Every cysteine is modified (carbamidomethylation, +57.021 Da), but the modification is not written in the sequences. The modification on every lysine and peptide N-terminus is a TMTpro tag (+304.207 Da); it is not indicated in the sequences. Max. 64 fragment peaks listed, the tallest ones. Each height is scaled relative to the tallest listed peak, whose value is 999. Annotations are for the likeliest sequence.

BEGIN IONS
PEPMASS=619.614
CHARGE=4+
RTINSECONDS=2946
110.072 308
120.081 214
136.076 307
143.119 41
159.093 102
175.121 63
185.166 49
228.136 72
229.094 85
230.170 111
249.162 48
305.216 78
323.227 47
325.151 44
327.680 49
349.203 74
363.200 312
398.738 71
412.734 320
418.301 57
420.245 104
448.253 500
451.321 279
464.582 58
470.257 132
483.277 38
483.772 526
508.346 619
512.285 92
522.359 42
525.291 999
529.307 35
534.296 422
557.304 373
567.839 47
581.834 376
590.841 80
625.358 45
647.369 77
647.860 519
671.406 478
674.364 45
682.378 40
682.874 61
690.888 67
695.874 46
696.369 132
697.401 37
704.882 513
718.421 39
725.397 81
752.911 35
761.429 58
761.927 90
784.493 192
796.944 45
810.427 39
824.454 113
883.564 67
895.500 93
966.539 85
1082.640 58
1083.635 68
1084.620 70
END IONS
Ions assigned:
451.321	y(1)+ +K
508.346	y(2)+ +G
671.406	y(3)+ +Y
784.493	y(4)+ +L
883.564	y(5)+ +V
420.245	b(1)+ +D
557.304	b(2)+ +H
327.680	b(3)++ +P
725.397	b(4)+ +A
363.200	b(4)++
824.454	b(5)+ +V
412.734	b(5)++
895.500	b(6)+ +A
448.253	b(6)++
966.539	b(7)+ +A
483.772	b(7)++
534.296	b(8)++ +T
590.841	b(9)++ +L
647.860	b(10)++ +N
704.882	b(11)++ +N
761.429	b(12)++ +L
796.944	b(13)++ +A
525.291	b(8)-H2O++
581.834	b(9)-H2O++
695.874	b(11)-H2O++
696.369	b(11)-NH3++
752.911	b(12)-NH3++
529.307	a(2)+
697.401	a(4)+
228.136	int. LN
229.094	int. NN
110.072	Imm-H
136.076	Imm-Y
305.216	cleaved tag
761.927	b(12)++ isotope
Best hit: DHPAVAATLNNLAVLYGK
Match confidence: very strong, 99%
Modified residues: only the fixed ones
Theoretical neutral mass: 2474.4142 Da
Order not shown by the fragments: none

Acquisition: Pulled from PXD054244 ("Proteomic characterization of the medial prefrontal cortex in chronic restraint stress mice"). The biological source of the sample is Mus musculus. Sample conditions: material: medial prefrontal cortex. Proteins were cut into peptides with trypsin. Measurements were performed with Orbitrap Fusion Lumos as the instrument.